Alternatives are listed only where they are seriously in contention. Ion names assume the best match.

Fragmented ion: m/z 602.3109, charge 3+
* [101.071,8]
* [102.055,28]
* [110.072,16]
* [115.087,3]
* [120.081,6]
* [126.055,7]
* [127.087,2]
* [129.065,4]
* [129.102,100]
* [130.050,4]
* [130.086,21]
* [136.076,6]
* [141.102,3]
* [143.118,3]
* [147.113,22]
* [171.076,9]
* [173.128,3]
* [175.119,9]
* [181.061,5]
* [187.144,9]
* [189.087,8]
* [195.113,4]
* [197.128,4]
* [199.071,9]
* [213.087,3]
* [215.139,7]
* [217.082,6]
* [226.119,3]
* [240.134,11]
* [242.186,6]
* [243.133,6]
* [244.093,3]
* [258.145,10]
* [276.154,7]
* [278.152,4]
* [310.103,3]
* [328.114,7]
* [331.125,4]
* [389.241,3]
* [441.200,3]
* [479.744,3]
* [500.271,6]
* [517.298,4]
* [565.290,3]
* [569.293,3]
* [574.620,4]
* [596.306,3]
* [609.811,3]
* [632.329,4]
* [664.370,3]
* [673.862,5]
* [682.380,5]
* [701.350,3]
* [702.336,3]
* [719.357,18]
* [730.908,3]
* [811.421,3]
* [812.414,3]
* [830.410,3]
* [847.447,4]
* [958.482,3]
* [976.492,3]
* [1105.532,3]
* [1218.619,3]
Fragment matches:
y1 +K: 147.113
y2 +E: 276.154
y3 +L: 389.241
y4 +Q: 517.298
y5 +D: 632.329
y6 +S: 719.357
y7 +K: 847.447
y8 +E: 976.492
y9 +E: 1105.532
y10 +L: 1218.619
y10(2+): 609.811
y11(2+) +K: 673.862
b2 +ES: 217.082
b8: 958.482
b8(2+): 479.744
y1-H2O: 129.102
y1-NH3: 130.086
y2-H2O: 258.145
y4-NH3: 500.271
y6-H2O: 701.350
y6-NH3: 702.336
y7-NH3: 830.410
b2-H2O: 199.071
b3-H2O: 328.114
b4-H2O: 441.200
b5-H2O: 569.293
b6-H2O: 682.380
b7-H2O: 811.421
b7-NH3: 812.414
a1: 102.055
a2: 189.087
precursor-H2O(3+): 596.306
internal EL-CO: 215.139
internal LK: 242.186
internal EL: 243.133
internal DQ: 244.093
internal SDQ: 331.125
immonium Q: 101.071
Top candidate: ESELKLEEKSDQLEK
ID confidence: almost certain, 99%
Modified residues: none | Error: +0.4 ppm | Bond coverage: 12 of 14 | Precursor neutral mass: 1803.911 Da

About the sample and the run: The sample comes from Homo sapiens. The sample: material: peripheral blood mononuclear cells; treatment: inflammatory stimulation; extract: nuclear proteins; method: Q Exactive LC-MS/MS. The peptides result from digestion with trypsin. Acquired with HCD fragmentation.